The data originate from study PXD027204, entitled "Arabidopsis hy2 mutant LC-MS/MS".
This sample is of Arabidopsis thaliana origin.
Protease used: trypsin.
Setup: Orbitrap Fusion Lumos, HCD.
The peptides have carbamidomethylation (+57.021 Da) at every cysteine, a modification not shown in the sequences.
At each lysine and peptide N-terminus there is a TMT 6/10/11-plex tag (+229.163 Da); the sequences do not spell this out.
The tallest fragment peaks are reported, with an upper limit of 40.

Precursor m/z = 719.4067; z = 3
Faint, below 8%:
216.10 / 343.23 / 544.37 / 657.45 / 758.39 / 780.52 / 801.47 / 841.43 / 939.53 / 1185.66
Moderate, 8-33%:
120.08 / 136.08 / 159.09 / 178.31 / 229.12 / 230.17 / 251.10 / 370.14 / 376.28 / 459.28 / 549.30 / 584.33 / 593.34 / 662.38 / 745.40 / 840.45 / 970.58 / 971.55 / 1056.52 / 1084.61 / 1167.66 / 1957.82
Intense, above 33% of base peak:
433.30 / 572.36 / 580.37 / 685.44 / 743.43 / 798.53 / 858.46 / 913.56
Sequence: TGALLLDGNTLN[Deamidated]YFGK (confidence 99%)
Mods: deamidation on N12 | Calculated mass: 2155.1931 Da | Neutral mass: 2155.198 Da | Residues whose order the peaks leave open: T1-A3
Peak annotations: 120.08 [imm F] | 136.08 [imm Y] | 216.10 [internal NT] | 229.12 [internal LD] | 230.17 [tag ion] | 376.28 [y1] | 433.30 [y2] | 459.28 [b3] | 544.37 [a4] | 572.36 [b4] | 580.37 [y3] | 657.45 [a5] | 685.44 [b5] | 743.43 [y4] | 780.52 [b6-H2O] | 798.53 [b6] | 841.43 [y5-NH3] | 858.46 [y5] | 913.56 [b7] | 970.58 [b8] | 971.55 [y6] | 1084.61 [b9] | 1167.66 [b10-H2O] | 1185.66 [b10]